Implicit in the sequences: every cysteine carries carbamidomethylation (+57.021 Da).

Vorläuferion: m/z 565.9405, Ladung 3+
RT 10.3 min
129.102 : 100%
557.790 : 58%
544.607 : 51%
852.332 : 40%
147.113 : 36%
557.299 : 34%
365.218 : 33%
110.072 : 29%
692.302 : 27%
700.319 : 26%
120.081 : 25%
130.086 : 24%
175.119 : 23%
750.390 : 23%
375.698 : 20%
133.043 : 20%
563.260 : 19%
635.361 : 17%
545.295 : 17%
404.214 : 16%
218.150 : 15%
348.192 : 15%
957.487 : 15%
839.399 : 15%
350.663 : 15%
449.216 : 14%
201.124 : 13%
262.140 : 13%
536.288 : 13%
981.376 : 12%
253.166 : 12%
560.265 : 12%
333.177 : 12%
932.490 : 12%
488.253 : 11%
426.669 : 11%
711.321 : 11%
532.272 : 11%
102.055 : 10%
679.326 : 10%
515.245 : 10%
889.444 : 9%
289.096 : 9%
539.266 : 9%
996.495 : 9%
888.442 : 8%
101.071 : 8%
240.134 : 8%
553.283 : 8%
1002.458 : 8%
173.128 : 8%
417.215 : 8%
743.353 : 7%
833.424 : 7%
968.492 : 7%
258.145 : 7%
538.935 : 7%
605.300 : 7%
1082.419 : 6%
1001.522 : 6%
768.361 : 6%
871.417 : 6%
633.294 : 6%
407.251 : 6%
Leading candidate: IRHLDDM(ox)VHCQQK (almost certain)
Chemical formula: C69H114N24O22S2
Precursor error: +0.9 ppm
Cleavages seen: 8 of 12
Stretches of unproven order: I1-H3, L4-D5, C10-Q11
Fragment matches: 129.102 (y1-H2O); 544.607 (precursor-CH4SO 3+); 147.113 (y1); 110.072 (immonium H); 700.319 (y5); 130.086 (y1-NH3); 750.390 (b6); 375.698 (b6 2+); 133.043 (immonium C(cam)); 563.260 (y4); 635.361 (b5); 350.663 (y5 2+); 449.216 (b7 2+); 253.166 (b2-NH3); 560.265 (precursor-NH3 3+); 932.490 (b8-CH4SO); 711.321 (b11 2+); 996.495 (b8); 101.071 (immonium Q); 833.424 (b7-CH4SO); 968.492 (a8); 258.145 (y2-NH3); 407.251 (b3)

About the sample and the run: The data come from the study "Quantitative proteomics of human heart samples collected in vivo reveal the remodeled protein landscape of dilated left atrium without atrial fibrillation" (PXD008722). The specimen is from Homo sapiens. Recorded for this sample: material: right atrium biopsy; clinical group: mitral valve regurgitation; fraction: 1. Peptides were produced with trypsin as the protease. MS2 spectra: HCD, acquired on Q Exactive.